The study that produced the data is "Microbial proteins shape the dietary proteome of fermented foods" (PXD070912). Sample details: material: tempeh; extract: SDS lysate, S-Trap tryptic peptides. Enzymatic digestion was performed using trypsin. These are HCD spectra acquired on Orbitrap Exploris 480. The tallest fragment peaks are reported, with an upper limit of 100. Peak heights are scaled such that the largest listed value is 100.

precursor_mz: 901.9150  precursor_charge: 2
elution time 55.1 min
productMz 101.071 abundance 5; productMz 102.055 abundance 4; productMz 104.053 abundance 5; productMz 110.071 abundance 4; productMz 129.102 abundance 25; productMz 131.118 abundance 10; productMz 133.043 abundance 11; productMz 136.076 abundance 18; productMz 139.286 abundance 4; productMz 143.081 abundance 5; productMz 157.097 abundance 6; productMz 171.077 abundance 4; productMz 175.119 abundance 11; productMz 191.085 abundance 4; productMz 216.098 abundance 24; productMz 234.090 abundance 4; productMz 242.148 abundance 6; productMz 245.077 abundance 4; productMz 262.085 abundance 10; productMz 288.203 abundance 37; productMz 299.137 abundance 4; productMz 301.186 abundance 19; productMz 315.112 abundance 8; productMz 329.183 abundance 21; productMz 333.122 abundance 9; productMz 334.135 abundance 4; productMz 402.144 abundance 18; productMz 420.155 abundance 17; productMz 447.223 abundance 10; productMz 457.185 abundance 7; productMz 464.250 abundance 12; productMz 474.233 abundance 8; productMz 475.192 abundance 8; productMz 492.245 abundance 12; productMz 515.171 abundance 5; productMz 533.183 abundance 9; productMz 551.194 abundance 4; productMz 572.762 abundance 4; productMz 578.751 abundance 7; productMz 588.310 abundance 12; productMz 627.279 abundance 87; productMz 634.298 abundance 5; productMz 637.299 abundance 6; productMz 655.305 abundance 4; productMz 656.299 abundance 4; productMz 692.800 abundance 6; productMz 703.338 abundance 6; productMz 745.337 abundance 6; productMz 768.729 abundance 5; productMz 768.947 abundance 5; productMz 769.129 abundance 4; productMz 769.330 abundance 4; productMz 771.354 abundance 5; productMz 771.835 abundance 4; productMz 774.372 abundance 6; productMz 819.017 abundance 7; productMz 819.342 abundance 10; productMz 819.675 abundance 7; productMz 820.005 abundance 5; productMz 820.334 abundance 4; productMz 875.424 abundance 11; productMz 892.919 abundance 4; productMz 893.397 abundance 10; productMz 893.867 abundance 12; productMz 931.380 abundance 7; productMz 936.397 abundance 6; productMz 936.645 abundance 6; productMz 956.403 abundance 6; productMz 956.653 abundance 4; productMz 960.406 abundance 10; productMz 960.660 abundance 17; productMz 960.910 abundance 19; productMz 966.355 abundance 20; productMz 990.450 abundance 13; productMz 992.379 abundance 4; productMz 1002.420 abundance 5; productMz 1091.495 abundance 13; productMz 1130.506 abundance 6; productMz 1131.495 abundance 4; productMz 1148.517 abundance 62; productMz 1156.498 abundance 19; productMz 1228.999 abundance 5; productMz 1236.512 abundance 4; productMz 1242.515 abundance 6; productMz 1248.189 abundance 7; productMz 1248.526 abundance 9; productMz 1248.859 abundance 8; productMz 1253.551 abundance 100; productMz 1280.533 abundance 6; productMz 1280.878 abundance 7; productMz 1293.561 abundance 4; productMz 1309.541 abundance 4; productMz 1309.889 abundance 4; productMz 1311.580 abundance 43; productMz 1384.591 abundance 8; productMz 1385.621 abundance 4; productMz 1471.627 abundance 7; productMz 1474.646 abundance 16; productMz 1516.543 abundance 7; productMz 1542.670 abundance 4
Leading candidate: TGGLYYGTDTADTGTGPR (99%)
Formula: C76H115N21O30
Mass error: +2.0 ppm
Matched intensity: 32%
Bond coverage: 12 of 17
Residues whose order the peaks leave open: T1-G3, T13-T15, G16-P17
Fragment annotation: imm(Y) = 136.08 | y1 = 175.12 | b3 = 216.10 | a4 = 301.19 | b4 = 329.18 | a5 = 464.25 | b5-H2O = 474.23 | b5 = 492.25 | y6 = 588.31 | b6-H2O = 637.30 | b6 = 655.31 | y13++ = 656.30 | y7 = 703.34 | y8 = 774.37 | y9 = 875.42 | precursor-NH3++ = 893.40 | y10 = 990.45 | y11 = 1091.50 | y12-H2O = 1130.51 | y12-NH3 = 1131.50 | y12 = 1148.52 | y13-H2O = 1293.56 | y13 = 1311.58 | b15 = 1474.65